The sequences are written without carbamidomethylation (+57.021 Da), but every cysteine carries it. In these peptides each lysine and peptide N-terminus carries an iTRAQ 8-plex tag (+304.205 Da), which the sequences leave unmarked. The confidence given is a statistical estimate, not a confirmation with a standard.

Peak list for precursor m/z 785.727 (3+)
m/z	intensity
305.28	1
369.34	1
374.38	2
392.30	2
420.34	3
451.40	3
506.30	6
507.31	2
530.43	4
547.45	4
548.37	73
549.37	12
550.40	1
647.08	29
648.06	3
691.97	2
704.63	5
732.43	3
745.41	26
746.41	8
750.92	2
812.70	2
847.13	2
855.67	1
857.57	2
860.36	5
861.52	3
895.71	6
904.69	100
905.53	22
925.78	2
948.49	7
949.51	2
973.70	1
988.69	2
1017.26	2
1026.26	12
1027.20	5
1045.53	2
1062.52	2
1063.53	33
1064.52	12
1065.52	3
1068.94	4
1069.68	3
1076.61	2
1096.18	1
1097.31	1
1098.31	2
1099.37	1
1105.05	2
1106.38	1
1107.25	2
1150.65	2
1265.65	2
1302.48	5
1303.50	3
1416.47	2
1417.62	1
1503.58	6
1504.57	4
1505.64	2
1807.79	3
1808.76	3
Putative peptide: SNPETDDYRYFDPK (almost certain, 99%)
Modifications: only the fixed ones
Monoisotopic mass: 2354.1640 Da
Explained intensity: 65%
Bonds covered: 8 of 13
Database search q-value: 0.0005
Protein match: Sec1 family domain-containing protein 1 (Scfd1, Q62991)
Neutral mass: 2354.159 Da
Residues whose order the peaks leave open: P3-E4, T5-D6, Y8-F11
Matched peaks:
392.30	b1
451.40	y1
506.30	b2
507.31	b2 13C
530.43	y2-H2O
548.37	y2
549.37	y2 13C
647.08	y7 2+
704.63	y8 2+
732.43	b4
812.70	y10 2+
847.13	b11 2+
904.69	b12 2+
925.78	y12 2+
948.49	b6
949.51	b6 13C
1063.53	b7
1064.52	b7 13C
1807.79	b12
1808.76	b12 13C

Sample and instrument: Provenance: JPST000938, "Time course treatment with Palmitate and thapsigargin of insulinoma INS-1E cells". Source organism: Rattus rattus. Conditions of this sample: material: INS-1E insulinoma cells; strain: INS-1E. Protease used: trypsin. Instrument = LTQ Orbitrap Velos; fragmentation = CID. Fragment tolerance: 0.5 m/z.